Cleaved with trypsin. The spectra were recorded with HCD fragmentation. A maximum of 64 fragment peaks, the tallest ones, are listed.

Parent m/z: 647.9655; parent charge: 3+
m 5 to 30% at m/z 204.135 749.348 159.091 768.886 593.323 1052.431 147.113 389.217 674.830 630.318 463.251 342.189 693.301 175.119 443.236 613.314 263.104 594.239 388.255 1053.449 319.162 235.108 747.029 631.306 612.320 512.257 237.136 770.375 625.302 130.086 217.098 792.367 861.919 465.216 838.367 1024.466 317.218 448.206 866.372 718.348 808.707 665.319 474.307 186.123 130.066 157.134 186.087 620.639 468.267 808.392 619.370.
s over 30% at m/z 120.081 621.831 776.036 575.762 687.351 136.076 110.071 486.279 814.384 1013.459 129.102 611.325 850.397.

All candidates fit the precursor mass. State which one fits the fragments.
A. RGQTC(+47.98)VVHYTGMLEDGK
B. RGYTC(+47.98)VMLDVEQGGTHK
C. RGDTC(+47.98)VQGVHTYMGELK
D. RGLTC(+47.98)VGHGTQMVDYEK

Candidate A, RGQTC(+47.98)VVHYTGMLEDGK. Count of matched b and y ions: 16 for A, 1 for B, 1 for C and 3 for D.

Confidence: good
Assigned peaks: imm. H 110.071; y1-H2O 129.102; y1-NH3 130.086; imm. Y 136.076; y1 147.113; y2-H2O 186.123; y2 204.135; y3 319.162; b3 342.189; b4 443.236; y4 448.206; b8 2+ 465.216; y10 2+ 575.762; b5 594.239; y11 2+ 625.302; y12 2+ 674.830; b6 693.301; y7 749.348; b7 792.367; y8 850.397; y9 1013.459